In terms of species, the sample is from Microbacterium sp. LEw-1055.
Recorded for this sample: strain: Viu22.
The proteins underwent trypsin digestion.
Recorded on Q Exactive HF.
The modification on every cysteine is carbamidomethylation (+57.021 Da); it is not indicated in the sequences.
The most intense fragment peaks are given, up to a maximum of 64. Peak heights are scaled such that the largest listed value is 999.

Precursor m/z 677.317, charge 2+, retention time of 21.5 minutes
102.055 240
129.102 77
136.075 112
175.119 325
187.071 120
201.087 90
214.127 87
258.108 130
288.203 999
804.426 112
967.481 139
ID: EGAEYDSAKDIR (99%)
Theoretical neutral mass: 1352.6208 Da | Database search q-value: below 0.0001 | Neutral mass: 1352.619 Da | Residues whose order the peaks leave open: E1-G2, D6-D10
Peak annotations:
m/z 288.203: y2
m/z 175.119: y1
m/z 102.055: a1
m/z 967.481: y8
m/z 258.108: b3
m/z 187.071: b2
m/z 136.075: imm Y
m/z 804.426: y7
m/z 201.087: int AE